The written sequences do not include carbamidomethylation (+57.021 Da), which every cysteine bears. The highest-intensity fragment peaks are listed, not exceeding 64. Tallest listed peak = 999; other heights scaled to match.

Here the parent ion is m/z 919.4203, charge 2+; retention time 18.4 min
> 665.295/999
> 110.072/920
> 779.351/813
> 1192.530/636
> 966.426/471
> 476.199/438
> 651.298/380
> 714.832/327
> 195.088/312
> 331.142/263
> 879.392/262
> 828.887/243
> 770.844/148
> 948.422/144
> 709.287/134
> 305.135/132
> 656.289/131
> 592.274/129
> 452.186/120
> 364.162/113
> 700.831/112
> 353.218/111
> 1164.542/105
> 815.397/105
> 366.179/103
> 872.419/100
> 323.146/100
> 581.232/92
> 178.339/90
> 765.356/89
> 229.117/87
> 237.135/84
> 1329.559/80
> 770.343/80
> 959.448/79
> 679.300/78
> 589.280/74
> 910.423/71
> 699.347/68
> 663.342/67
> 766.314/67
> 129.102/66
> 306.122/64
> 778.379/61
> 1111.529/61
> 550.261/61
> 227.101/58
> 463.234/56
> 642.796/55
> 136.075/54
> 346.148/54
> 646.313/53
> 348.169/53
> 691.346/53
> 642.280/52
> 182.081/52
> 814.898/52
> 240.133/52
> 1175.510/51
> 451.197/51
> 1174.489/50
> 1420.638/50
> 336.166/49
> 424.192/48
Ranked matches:
1. HGQEEQGLSPEHVEVY (confident, 99%)
Chemical formula: C79H116N22O29; Calculated mass: 1836.8279 Da; Error: -1.0 ppm; Explained intensity: 75%; Bonds covered: 13 of 15
Interpreted peaks:
- imm. H, 110.072
- imm. Y, 136.075
- y1, 182.081
- b2, 195.088
- int. PE, 227.101
- int. VE, 229.117
- int. HV, 237.135
- b3-H2O, 305.135
- b3-NH3, 306.122
- b3, 323.146
- int. EHV-H2O, 348.169
- int. PEH, 364.162
- int. EHV, 366.179
- a4, 424.192
- int. SPEH, 451.197
- b4, 452.186
- int. PEHV, 463.234
- b5, 581.232
- int. PEHVE, 592.274
- y5, 646.313
- b12-H2O++, 656.289
- b12++, 665.295
- int. PEHVEV, 691.346
- b6, 709.287
- b13++, 714.832
- b7, 766.314
- b14-H2O++, 770.343
- b14-NH3++, 770.844
- b14++, 779.351
- b15++, 828.887
- y7, 872.419
- b8, 879.392
- prec-H2O++, 910.423
- b9-H2O, 948.422
- y8, 959.448
- b9, 966.426
- y10-H2O, 1111.529
- b11-H2O, 1174.489
- b11-NH3, 1175.510
- b11, 1192.530
- b12, 1329.559

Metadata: Material from Homo sapiens was analysed. Experimental condition: material: sperm; extract: acid-extracted protamines, gel bands of protamine 1 and 2. Proteins were proteolysed with chymotrypsin. Mass spectrometer used: Orbitrap Fusion Lumos.